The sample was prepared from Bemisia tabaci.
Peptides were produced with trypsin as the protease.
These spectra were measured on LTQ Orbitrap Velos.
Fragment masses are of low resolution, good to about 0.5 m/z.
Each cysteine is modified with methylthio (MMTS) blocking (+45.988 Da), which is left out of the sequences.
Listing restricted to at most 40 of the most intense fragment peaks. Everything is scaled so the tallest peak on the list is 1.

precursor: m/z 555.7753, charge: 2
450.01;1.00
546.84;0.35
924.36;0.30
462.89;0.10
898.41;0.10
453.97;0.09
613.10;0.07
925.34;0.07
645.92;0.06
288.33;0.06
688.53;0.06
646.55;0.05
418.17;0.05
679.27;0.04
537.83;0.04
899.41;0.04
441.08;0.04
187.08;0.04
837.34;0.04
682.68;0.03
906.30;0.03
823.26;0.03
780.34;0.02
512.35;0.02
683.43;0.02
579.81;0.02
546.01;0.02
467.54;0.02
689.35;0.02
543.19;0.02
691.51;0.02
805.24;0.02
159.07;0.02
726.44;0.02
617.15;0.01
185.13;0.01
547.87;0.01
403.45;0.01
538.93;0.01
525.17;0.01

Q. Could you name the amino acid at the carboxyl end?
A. Arginine [R].

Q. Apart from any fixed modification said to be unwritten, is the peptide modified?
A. No modifications to list.

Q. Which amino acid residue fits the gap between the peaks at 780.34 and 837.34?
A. Difference 57.00, in line with glycine (G) (residue mass 57.02).

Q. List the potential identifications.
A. SVSGTEFDLR - 99%

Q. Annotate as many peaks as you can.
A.
159.07 → a2
187.08 → b2
453.97 → y8-H2O²⁺
462.89 → y8²⁺
512.35 → y9²⁺
543.19 → b6-H2O
546.84 → precursor-H2O²⁺
679.27 → y5
780.34 → y6
805.24 → b8-H2O
823.26 → b8
837.34 → y7
906.30 → y8-H2O
924.36 → y8
925.34 → y8 isotope

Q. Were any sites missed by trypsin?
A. None present.

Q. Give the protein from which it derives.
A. Aldose 1-epimerase (BEMITA_LOCUS14088, A0A9P0CAP1), residues 253 to 262.